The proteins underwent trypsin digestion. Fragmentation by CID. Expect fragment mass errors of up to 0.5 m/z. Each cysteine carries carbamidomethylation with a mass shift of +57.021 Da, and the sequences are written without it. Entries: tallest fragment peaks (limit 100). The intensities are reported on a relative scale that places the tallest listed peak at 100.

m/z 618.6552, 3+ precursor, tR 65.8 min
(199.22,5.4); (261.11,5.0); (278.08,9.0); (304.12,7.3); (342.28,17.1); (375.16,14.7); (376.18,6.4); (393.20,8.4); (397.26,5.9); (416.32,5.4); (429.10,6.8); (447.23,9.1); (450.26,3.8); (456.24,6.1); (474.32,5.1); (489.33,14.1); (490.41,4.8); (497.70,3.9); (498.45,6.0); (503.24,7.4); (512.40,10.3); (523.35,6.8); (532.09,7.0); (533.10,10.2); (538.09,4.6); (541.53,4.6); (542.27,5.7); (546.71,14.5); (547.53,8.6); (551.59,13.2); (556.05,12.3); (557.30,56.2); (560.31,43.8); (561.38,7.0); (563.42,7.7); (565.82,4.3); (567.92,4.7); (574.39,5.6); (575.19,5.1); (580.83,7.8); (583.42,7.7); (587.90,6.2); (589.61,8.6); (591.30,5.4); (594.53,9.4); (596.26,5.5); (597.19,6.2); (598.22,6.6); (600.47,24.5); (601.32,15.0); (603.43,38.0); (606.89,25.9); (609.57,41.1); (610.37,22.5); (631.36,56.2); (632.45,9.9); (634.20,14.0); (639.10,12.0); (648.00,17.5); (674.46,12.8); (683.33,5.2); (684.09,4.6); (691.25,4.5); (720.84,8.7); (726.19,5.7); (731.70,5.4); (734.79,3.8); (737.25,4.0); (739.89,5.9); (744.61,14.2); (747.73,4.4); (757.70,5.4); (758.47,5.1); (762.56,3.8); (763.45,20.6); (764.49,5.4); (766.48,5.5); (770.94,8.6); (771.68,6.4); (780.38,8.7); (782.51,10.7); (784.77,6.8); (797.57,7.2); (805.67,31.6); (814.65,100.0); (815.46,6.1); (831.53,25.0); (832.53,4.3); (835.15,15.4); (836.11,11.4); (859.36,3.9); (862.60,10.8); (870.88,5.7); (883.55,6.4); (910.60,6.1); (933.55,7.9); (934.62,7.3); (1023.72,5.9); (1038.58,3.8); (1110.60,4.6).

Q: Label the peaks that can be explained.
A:
814.65 y17++
631.36 y7
560.31 y6
603.43 b12-H2O++
805.67 y17-H2O++
831.53 y9
763.45 b7-H2O
648.00 b13++
744.61 y8
489.33 y5
674.46 b14-H2O++
556.05 b11++
639.10 b13-H2O++
512.40 b10++
632.45 y7 isotope
770.94 y16++
797.57 b16++
561.38 y6 isotope
456.24 b4-H2O
199.22 a2
416.32 y9++
764.49 b7-H2O isotope
474.32 b4
490.41 y5 isotope
1110.60 b11
565.82 y13++
832.53 y9 isotope

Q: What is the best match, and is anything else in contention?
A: IISCHIGNGASIAAIDGGK [99%]

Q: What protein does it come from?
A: Acetate kinase (ackA, A6QHP5), residues 203 to 221.

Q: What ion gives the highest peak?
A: The peak at m/z 814.65 comes from y17++, that is, the last 17 residues (SCHIGNGASIAAIDGGK), charge 2+.

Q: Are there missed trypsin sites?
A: Count: 0.

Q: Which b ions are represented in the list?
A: b4, b10, b11, b13 and b16.